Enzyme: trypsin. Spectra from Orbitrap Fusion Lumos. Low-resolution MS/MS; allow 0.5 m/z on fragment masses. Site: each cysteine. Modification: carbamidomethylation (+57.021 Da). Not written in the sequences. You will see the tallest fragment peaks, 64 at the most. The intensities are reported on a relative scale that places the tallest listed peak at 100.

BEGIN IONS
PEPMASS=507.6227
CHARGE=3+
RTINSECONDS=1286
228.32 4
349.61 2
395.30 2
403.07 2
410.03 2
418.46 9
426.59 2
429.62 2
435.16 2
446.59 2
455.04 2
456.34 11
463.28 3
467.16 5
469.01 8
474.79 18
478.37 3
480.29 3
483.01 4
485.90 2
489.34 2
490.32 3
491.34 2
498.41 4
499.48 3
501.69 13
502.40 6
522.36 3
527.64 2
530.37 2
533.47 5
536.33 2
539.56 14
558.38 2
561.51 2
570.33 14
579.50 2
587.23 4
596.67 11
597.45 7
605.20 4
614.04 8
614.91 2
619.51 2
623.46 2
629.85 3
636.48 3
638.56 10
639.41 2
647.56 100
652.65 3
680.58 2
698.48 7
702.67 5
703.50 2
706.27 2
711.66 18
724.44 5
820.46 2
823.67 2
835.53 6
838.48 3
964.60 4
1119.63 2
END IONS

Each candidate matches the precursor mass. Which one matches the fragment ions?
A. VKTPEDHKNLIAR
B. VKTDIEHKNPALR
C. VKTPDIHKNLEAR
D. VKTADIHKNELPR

Option B. Matched b and y ions stand at 6 for A, 15 for B, 7 for C and 5 for D.

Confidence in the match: confident, 99%
Ions assigned: 456.34 (y4+), 570.33 (y5+), 698.48 (y6+), 835.53 (y7+), 418.46 (y7++), 964.60 (y8+), 483.01 (y8++), 539.56 (y9++), 596.67 (y10++), 647.56 (y11++), 711.66 (y12++), 228.32 (b2+), 533.47 (b9++), 638.56 (y11-H2O++), 469.01 (y12-H2O+++ or y12-NH3+++), 501.69 (prec-H2O+++)